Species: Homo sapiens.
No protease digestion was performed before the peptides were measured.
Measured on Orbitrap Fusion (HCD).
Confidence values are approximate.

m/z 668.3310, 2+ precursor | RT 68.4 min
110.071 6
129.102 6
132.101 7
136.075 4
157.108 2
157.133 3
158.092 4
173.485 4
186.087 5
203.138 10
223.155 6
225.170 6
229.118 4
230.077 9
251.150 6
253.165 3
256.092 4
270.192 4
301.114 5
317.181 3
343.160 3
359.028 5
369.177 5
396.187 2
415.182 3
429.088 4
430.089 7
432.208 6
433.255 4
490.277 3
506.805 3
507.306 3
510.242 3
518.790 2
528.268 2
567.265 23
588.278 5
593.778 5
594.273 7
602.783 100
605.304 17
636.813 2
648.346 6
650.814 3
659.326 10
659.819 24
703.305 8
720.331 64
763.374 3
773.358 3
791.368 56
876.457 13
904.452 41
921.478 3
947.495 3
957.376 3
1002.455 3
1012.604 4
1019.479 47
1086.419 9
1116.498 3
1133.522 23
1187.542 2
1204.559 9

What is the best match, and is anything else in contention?
RLYGDDALDNAL [confident]

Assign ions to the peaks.
* 132.101 = y1
* 203.138 = y2
* 317.181 = y3
* 432.208 = y4
* 270.192 = b2
* 433.255 = b3
* 490.277 = b4
* 605.304 = b5
* 720.331 = b6
* 791.368 = b7
* 396.187 = b7^2+
* 904.452 = b8
* 1019.479 = b9
* 510.242 = b9^2+
* 1133.522 = b10
* 567.265 = b10^2+
* 1204.559 = b11
* 602.783 = b11^2+
* 415.182 = y4-17
* 528.268 = y5-17
* 253.165 = b2-17
* 588.278 = b5-17
* 703.305 = b6-17
* 773.358 = b7-18
* 1002.455 = b9-17
* 1116.498 = b10-17
* 1187.542 = b11-17
* 593.778 = b11-18^2+
* 594.273 = b11-17^2+
* 763.374 = a7
* 876.457 = a8
* 659.326 = prec-18^2+
* 659.819 = prec-17^2+
* 158.092 = internal NA-28
* 186.087 = internal NA
* 229.118 = internal LD
* 230.077 = internal DN
* 301.114 = internal DNA
* 343.160 = internal LDN
* 136.075 = imm. Y

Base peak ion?
It is b11^2+ at m/z 602.783: the first 11 residues (RLYGDDALDNA), charge 2+.

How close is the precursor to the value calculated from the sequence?
Error in ppm: +0.6 (calculated m/z 668.3306).